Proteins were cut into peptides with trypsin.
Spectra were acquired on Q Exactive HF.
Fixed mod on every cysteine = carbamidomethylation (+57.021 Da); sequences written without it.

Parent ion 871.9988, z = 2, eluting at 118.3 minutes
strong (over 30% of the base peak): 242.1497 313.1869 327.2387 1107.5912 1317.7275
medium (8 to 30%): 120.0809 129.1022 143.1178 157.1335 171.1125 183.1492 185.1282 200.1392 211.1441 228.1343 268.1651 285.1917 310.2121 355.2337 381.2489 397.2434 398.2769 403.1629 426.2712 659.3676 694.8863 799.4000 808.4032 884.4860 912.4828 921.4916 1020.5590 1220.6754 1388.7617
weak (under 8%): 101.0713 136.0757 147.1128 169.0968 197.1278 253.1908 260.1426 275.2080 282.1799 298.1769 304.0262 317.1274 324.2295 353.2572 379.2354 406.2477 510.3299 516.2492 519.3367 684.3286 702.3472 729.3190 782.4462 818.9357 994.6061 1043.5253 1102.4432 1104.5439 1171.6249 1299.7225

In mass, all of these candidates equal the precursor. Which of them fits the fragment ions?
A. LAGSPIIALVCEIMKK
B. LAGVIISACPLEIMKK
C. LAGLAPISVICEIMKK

C
Looking at matched b and y ions, we get 8 for A, 6 for B and 17 for C.

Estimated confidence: 99%
Fragment annotation: y1-H2O 129.1022; int. GL-CO 143.1178; y1 147.1128; a2 157.1335; int. AP 169.0968; int. GL 171.1125; int. PI-CO 183.1492; b2 185.1282; int. PI 211.1441; b3 242.1497; int. MK 260.1426; y2 275.2080; int. LAP 282.1799; int. PIS 298.1769; int. AGLA 313.1869; a4 327.2387; b4 355.2337; int. PISV 397.2434; a5 398.2769; int. ICE 403.1629; y3 406.2477; b5 426.2712; int. PISVI 510.3299; int. ICEI 516.2492; y4 519.3367; y11++ 659.3676; y12++ 694.8863; y6 808.4032; y7 921.4916; y8 1020.5590; y9 1107.5912; y10 1220.6754; y11-H2O 1299.7225; y11 1317.7275; y12 1388.7617